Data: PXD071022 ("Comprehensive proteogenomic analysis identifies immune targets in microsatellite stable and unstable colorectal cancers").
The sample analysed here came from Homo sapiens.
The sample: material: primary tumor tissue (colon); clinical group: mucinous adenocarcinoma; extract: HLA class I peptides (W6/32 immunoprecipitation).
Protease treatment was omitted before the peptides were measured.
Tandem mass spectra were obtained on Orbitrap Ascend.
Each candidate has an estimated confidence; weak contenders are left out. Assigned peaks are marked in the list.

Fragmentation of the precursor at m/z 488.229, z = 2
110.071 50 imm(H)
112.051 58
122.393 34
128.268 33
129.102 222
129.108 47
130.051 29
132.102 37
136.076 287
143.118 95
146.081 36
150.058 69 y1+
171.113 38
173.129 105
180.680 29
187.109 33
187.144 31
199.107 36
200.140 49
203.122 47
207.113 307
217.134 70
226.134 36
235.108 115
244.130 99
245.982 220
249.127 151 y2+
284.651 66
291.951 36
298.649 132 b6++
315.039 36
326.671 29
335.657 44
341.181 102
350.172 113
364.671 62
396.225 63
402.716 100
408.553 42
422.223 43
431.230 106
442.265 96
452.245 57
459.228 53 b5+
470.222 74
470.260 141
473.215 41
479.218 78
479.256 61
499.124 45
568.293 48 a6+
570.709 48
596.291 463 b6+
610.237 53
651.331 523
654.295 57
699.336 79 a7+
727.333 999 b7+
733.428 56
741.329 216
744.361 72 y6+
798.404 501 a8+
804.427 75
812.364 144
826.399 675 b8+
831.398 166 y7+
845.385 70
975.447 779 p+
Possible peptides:
1) GSSARHMVM, very strong, 99%
Mods: none
Chemical formula: C38H66N14O12S2
Calculated mass: 974.4426 Da
Share of listed intensity explained: 47%
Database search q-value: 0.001
Protein match: Poly(U)-binding-splicing factor PUF60 (PUF60, Q9UHX1)
Position in protein: 444-452